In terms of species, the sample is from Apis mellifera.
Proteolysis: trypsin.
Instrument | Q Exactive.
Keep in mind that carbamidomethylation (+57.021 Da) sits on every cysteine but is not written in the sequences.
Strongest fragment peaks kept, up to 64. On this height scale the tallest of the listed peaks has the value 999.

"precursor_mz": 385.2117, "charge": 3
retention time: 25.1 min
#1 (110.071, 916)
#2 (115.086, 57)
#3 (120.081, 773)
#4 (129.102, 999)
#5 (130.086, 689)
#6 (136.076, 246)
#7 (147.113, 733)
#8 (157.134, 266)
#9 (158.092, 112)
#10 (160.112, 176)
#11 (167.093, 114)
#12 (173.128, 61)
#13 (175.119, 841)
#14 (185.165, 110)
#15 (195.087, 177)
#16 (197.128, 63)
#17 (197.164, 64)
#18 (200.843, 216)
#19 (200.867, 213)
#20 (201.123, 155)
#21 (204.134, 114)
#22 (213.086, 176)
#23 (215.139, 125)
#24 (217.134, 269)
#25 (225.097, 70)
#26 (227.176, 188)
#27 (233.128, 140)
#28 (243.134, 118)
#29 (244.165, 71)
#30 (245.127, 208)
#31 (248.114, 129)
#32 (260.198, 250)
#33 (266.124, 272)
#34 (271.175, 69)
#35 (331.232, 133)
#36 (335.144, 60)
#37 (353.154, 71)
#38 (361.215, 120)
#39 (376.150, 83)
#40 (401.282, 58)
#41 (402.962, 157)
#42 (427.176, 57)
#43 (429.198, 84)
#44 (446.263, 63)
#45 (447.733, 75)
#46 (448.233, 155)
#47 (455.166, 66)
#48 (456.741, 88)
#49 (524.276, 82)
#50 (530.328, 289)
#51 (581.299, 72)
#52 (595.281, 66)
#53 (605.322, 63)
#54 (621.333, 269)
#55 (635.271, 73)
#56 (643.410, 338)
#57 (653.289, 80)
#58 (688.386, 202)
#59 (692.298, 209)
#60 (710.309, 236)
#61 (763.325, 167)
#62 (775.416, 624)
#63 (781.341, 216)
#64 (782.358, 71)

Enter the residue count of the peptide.
11 residues.

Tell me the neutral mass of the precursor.
1152.613 Da, calculated as (m/z − 1.00728) × 3.

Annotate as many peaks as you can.
129.102 is y1-H2O, 110.071 is imm(H), 147.113 is y1, 130.086 is y1-NH3, 775.416 is y7, 266.124 is int. AGH, 157.134 is a2, 260.198 is y2, 688.386 is y6, 448.233 is b5-H2O, 331.232 is y3, 456.741 is y8++, 429.198 is int. LEDA, 447.733 is y8-H2O++, 353.154 is int. AGHS, 446.263 is y4

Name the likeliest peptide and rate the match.
LAGHSLEDAIK (99%)

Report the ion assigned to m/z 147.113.
The peak at m/z 147.113 is the ion y1, which here means the last residue (K), charge 1+.

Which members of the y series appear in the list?
y1, y2, y3, y4, y6, y7 and y8.

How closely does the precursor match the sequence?
The calculated m/z is 385.2119, so the error is -0.5 ppm.